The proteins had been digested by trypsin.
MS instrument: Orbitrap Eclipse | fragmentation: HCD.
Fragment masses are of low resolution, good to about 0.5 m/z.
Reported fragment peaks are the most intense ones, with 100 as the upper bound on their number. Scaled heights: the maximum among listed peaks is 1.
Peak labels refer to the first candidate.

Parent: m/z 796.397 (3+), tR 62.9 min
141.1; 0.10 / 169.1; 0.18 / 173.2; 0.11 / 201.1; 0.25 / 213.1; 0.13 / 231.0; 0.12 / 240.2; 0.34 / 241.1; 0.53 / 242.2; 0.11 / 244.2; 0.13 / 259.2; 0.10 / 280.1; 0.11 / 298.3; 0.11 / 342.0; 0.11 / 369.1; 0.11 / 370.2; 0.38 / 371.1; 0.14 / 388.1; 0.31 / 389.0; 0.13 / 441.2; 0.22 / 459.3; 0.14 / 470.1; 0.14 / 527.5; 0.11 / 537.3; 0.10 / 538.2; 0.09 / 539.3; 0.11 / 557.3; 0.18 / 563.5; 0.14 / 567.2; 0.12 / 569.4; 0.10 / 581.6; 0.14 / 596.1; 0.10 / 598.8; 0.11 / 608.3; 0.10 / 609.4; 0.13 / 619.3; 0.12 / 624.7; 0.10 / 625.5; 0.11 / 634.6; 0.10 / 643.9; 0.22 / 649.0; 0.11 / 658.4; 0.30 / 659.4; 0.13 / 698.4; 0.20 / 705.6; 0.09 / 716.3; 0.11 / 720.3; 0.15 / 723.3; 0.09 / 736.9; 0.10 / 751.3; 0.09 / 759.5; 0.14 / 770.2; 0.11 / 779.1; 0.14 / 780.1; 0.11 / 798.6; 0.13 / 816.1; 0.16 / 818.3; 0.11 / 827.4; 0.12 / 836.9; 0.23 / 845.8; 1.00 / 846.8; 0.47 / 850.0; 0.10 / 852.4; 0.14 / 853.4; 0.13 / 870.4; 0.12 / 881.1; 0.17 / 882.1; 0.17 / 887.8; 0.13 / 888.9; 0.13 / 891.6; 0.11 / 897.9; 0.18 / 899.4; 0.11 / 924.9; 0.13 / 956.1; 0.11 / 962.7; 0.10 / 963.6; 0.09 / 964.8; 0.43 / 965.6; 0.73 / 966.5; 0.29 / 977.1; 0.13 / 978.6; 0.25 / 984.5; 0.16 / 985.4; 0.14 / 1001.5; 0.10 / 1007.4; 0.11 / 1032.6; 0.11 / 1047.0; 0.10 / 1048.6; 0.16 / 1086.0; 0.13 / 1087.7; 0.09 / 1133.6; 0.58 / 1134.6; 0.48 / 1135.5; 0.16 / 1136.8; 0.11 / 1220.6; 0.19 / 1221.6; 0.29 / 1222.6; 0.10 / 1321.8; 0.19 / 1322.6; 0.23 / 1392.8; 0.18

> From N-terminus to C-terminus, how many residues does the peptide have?
Number of residues: 24.

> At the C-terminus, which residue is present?
Residue: lysine (K).

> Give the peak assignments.
m/z 244.2: y2
m/z 658.4: y6
m/z 852.4: y8
m/z 965.6: y9
m/z 1133.6: y11
m/z 1220.6: y12
m/z 1321.8: y13
m/z 1392.8: y14
m/z 845.8: y17++
m/z 881.1: y18++
m/z 964.8: y20++
m/z 259.2: b2
m/z 388.1: b3
m/z 698.4: b7
m/z 978.6: b20++
m/z 241.1: b2-H2O
m/z 370.2: b3-H2O
m/z 441.2: b4-H2O
m/z 1048.6: b11-H2O
m/z 659.4: y6 isotope
m/z 966.5: y9 isotope
m/z 1134.6: y11 isotope

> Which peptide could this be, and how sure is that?
EEEAPAAPSLATSPALGHPESTPK [0.99]

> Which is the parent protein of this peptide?
MICAL-like protein 1 (MICALL1, Q8N3F8), residues 435 to 458.

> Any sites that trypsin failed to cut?
Missed cleavages: none.

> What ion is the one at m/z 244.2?
That's y2 at m/z 244.2, in other words the last 2 residues (PK), charge 1+.

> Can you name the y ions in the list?
y2, y6, y8, y9, y11, y12, y13, y14, y17, y18 and y20.